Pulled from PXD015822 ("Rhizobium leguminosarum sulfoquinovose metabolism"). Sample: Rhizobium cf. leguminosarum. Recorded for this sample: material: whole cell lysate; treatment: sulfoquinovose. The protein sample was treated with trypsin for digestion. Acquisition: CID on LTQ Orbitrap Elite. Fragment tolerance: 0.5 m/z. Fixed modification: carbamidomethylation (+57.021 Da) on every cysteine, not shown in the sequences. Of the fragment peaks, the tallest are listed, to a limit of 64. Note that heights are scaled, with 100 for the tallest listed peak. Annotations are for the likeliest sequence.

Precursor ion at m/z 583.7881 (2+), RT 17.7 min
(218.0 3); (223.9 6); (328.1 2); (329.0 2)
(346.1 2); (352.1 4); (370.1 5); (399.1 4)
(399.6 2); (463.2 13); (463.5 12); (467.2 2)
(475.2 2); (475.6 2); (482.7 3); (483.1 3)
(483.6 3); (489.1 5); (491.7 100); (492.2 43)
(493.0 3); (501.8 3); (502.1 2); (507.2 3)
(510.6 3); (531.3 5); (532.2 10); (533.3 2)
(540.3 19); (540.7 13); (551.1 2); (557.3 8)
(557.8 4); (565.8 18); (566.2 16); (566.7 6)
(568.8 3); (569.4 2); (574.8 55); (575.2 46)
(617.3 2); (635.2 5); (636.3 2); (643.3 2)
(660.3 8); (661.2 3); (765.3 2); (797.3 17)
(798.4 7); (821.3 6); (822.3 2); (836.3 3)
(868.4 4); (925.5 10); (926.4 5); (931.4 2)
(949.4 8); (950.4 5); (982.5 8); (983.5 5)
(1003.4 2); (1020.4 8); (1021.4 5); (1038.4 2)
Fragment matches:
mz,ion
218.0,y2+
346.1,y3+
352.1,b5-H2O+
370.1,b5+
399.1,y6++
463.2,y8++
489.1,b6-H2O+
491.7,y9++
507.2,b6+
532.2,y4+
533.3,y4+ 13C
540.3,y10++
574.8,parent-H2O++
635.2,b7+
636.3,b7+ 13C
660.3,y5+
661.2,y5+ 13C
797.3,y6+
798.4,y6+ 13C
821.3,b8+
822.3,b8+ 13C
868.4,y7+
925.5,y8+
926.4,y8+ 13C
931.4,b9-H2O+
949.4,b9+
950.4,b9+ 13C
982.5,y9+
983.5,y9+ 13C
1003.4,b10-NH3+
1020.4,b10+
1021.4,b10+ 13C
Suggested sequence: SPGGAHQWQAK, 0.99
Modified residues: none
Theoretical neutral mass: 1165.5629 Da
Mass error: -1.0 ppm
Cleavages seen: 10 of 10
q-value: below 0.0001
Neutral mass: 1165.562 Da
Order not fixed by the main ion series: none